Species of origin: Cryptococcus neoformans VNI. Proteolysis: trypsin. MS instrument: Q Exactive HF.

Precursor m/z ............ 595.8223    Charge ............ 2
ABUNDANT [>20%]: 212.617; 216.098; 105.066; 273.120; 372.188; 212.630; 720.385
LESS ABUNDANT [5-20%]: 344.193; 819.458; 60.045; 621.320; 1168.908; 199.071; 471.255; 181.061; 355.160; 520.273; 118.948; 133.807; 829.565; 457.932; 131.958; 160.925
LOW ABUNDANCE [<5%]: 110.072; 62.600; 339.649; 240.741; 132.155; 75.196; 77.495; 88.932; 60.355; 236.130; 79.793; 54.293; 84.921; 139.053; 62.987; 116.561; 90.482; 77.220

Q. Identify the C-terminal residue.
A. K, lysine.

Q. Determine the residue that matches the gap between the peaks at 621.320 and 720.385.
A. The two peaks differ by 99.065; this matches valine (V), residue mass 99.068.

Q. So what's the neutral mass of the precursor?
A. Neutral mass = 2 × (m/z − 1.00728) = 1189.630 Da.

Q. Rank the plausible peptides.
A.
1. SQGVVVTTSANK 0.99

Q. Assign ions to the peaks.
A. y5 = 520.273 | y6 = 621.320 | y7 = 720.385 | y8 = 819.458 | b2 = 216.098 | b3 = 273.120 | b4 = 372.188 | b5 = 471.255 | b2-NH3 = 199.071 | b4-NH3 = 355.160 | a1 = 60.045 | a4 = 344.193

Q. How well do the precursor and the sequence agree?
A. The calculated m/z comes out at 595.8224, for an error of -0.2 ppm.